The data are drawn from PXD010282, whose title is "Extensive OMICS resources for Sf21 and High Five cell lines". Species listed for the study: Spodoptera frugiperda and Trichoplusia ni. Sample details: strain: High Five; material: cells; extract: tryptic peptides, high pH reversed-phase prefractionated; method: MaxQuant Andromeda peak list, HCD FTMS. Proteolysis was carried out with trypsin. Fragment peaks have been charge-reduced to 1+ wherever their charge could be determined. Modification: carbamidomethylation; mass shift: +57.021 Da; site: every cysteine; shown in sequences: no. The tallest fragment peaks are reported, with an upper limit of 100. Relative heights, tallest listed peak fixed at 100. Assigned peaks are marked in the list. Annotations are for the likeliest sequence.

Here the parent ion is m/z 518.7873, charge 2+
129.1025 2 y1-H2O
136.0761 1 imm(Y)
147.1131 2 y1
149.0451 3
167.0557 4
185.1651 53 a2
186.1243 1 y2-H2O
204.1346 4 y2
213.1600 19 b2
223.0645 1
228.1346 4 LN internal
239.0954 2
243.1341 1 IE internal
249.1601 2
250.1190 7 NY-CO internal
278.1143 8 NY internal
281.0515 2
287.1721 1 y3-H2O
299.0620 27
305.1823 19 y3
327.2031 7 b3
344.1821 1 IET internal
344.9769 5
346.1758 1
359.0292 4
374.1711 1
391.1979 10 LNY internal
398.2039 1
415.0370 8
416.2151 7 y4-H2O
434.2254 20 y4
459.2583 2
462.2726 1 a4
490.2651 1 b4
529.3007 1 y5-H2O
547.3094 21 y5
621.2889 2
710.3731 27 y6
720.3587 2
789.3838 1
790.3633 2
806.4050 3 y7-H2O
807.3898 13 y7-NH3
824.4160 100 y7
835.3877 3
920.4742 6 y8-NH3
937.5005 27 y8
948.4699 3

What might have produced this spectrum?
VLNYIETGK
Posterior probability: 99%

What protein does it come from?
Retinal dehydrogenase 1-like (LOC113500920, A0A7E5WBZ0, Trichoplusia ni), residues 340 to 348 (shared; other genes: 3).

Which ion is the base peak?
m/z 824.4160 is identified as y7, representing the last 7 residues (NYIETGK), charge 1+.